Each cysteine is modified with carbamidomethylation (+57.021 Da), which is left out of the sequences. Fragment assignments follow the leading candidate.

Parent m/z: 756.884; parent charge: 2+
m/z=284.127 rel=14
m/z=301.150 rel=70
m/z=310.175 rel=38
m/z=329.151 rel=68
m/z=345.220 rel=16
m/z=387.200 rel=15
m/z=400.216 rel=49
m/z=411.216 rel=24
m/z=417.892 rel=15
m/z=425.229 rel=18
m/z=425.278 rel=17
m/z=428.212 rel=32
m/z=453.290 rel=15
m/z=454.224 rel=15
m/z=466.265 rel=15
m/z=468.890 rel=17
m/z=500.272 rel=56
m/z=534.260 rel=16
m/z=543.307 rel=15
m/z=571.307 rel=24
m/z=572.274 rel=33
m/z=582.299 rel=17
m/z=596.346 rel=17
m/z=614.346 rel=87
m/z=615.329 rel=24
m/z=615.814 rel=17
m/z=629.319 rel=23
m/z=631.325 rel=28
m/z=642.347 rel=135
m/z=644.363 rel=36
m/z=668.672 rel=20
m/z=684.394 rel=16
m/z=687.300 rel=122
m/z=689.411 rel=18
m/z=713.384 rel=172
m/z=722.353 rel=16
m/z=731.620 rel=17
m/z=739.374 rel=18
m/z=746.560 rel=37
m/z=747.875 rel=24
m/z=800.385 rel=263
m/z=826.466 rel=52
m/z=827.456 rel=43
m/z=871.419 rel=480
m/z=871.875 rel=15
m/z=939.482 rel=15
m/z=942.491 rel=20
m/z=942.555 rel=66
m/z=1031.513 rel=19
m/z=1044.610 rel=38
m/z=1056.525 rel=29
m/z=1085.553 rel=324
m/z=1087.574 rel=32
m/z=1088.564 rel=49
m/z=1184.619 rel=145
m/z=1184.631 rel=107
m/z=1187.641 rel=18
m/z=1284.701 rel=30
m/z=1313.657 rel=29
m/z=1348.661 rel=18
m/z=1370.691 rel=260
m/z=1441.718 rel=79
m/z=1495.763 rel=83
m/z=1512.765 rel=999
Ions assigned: y2 +YK 310.175, y4 +DF 572.274, y5 +D 687.300, y6 +L 800.385, y7 +A 871.419, y8 +K(+86.04) 1085.553, y9 +V 1184.619, y10 +E 1313.657, y11 +G 1370.691, y12 +A 1441.718, b4 329.151, b5 +V 428.212, b6 +K(+86.04) 642.347, b7 +A 713.384, b8 +L 826.466, b10 +DD 1056.525, b12-18 1348.661, a4 301.150, prec-18^2 747.875, prec 1512.765, internal GEVK(+86.04) 500.272
Best candidate: AAGEVK(+86.04)ALDDFYK (probable, 90%)
Modified residues: hydroxyisobutyrylation on K6
Chemical formula: C69H105N15O23
Backbone bonds with an ion: 11 of 12
Protein: Protein pelota homolog (Pelo, Q80X73)
Observed mass: 1511.753 Da
Order not fixed by the main ion series: Y12-K13

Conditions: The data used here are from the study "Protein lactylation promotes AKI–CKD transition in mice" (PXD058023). The origin of the sample is Mus musculus. The proteins were cleaved with trypsin. The instrument in this experiment was timsTOF Pro. The peak lists were processed by MaxQuant, which moves fragments of known charge to their 1+ m/z.